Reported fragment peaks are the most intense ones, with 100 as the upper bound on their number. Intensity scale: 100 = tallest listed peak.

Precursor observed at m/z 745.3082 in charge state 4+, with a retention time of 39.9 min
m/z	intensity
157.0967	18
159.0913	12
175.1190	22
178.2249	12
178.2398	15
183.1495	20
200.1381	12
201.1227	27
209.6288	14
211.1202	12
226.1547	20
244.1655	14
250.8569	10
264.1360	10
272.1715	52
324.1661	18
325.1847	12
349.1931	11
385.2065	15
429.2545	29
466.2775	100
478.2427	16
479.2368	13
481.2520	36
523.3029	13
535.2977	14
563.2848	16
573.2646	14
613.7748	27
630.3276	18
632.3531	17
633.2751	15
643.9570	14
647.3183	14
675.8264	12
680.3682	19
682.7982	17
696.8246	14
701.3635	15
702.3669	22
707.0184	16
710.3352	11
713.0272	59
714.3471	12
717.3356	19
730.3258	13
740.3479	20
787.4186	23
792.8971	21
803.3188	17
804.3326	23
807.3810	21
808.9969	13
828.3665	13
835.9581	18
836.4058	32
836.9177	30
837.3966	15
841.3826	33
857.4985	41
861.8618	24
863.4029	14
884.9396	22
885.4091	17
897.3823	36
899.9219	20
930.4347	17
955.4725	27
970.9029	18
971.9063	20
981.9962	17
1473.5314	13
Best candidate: VKDIGS[Phospho]ENDFADDEHSTFEDNDSRR
Posterior probability: 90%
Not ruled out: none close
Modified residues: phosphorylation on S6 | Calculated mass: 2977.1999 Da | Mass error: +1.3 ppm | Cleavages seen: 8 of 24 | Protein match: Sodium channel protein type 2 subunit alpha (Scn2a, B1AWN6) | Residues: 584-608 | Protein's organism: Mus musculus
Fragment assignments: 897.3823: y15 2+ | 613.7748: y10 2+ | 861.8618: y14 2+ | 804.3326: y13 2+ | 175.1190: y1 | 970.9029: y16 2+ | 324.1661: y5 2+ | 647.3183: y5 | 209.6288: y3 2+ | 325.1847: b3-H2O

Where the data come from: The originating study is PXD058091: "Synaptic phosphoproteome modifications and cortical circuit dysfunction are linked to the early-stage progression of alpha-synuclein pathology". The sample was obtained from Mus musculus. Recorded for this sample: strain: C57; material: sensorimotor cortex homogenate; treatment: alpha-synuclein preformed fibrils; time: 3 months post-injection; extract: phosphopeptide enrichment (PolyMAC). The proteins were cleaved with trypsin. Tandem mass spectra were obtained on Orbitrap Fusion Lumos by means of HCD fragmentation.